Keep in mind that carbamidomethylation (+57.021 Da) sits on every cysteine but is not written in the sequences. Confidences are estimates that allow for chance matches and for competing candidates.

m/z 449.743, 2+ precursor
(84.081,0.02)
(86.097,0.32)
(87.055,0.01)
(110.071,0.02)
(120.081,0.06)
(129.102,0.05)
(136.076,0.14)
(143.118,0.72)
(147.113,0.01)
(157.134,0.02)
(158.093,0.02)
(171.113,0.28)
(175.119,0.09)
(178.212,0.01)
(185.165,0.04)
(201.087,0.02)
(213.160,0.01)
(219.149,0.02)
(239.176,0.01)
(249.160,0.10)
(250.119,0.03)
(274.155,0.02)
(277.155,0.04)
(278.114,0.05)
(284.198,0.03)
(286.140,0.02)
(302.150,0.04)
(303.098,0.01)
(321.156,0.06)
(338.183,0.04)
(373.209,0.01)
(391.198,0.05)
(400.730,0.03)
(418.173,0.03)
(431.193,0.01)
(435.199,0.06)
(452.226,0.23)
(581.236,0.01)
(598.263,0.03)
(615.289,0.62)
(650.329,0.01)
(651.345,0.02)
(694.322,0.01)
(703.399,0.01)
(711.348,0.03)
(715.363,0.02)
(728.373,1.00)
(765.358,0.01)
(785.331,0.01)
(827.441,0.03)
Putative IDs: {"[Acetyl]-KLM[Oxidation]YSAK": "60%"}
Matched peaks: 84.081 [imm K-NH3], 86.097 [imm L/I], 129.102 [y1-H2O], 136.076 [imm Y], 143.118 [a1], 147.113 [y1], 171.113 [b1], 284.198 [b2], 728.373 [y6]

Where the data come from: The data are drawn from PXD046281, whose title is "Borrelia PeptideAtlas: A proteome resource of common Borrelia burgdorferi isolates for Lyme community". Organism: Borreliella burgdorferi. Recorded for this sample: run type: fraction series; strain: B31-5A4; extract: total proteome, high pH reversed-phase fractionation; fraction: fraction 7.